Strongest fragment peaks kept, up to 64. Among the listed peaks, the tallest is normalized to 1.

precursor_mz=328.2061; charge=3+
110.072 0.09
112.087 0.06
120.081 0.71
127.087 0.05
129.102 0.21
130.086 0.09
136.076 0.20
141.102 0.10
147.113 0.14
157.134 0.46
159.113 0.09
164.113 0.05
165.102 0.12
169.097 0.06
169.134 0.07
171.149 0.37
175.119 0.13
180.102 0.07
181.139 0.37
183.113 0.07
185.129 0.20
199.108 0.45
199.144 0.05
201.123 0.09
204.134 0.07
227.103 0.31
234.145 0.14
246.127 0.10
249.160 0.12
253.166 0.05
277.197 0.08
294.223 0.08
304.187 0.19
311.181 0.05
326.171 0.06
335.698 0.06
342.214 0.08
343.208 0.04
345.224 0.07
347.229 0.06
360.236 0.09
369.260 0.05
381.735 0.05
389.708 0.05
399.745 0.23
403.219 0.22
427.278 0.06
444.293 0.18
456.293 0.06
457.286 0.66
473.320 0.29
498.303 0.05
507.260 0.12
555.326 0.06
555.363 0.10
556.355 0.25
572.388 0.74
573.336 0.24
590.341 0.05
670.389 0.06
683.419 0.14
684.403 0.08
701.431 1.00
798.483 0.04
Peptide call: IAPEVLRGK, probability 99%
Molecular formula: C44H79N13O12
Calculated mass: 981.5971 Da
Mass error: -0.7 ppm
Share of listed intensity explained: 40%
From protein: Bisphosphoglycerate mutase (BPGM, P07738)
Protein positions: 173-181
Organism: Homo sapiens
Measured neutral mass: 981.596 Da
Assignments: 147.113 [y1], 204.134 [y2], 360.236 [y3], 473.320 [y4], 572.388 [y5], 701.431 [y6], 798.483 [y7], 399.745 [y7 2+], 185.129 [b2], 129.102 [y1-H2O], 130.086 [y1-NH3], 343.208 [y3-NH3], 456.293 [y4-NH3], 555.363 [y5-NH3], 683.419 [y6-H2O], 684.403 [y6-NH3], 342.214 [y6-H2O 2+], 157.134 [a2], 326.171 [internal-PEV], 369.260 [internal-VLR], 498.303 [internal-EVLR], 112.087 [Imm-R-NH3]

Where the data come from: Source organism: Homo sapiens. SILAC-labelled resting and IL-2-stimulated (5 min) T lymphocytes were mixed, nuclei isolated, proteins digested, phosphopeptides enriched with TiO2 beads and fractionated; LC-MS/MS on a Q Exactive. Digestion of the proteins employed trypsin. The fragmentation method was HCD.